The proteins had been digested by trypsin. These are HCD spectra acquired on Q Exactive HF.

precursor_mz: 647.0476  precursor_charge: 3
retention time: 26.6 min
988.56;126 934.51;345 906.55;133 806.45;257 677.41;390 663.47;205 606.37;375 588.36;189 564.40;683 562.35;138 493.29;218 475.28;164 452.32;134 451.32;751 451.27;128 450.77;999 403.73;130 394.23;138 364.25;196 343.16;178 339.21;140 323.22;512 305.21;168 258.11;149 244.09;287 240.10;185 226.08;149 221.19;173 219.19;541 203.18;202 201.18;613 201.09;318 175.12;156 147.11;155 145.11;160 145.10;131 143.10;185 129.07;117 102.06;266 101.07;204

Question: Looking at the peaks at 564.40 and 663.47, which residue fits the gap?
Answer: Peak-to-peak difference 99.07; matches valine (V), residue mass 99.07.

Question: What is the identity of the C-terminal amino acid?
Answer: Lysine (K)

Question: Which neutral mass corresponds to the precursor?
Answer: 1938.121 Da = 3 × (m/z − 1.00728).

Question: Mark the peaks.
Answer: 564.40 (y2), 663.47 (y3), 906.55 (y5), 493.29 (b2), 606.37 (b3), 677.41 (b4), 806.45 (b5), 934.51 (b6), 475.28 (b2-H2O), 588.36 (b3-H2O), 364.25 (a1), 343.16 (int. VNE), 101.07 (immonium Q), 102.06 (immonium E), 305.21 (cleaved tag)

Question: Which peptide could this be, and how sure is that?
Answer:
* [+304.2054]-STIAEQVNEVLK[+304.2054] (99%)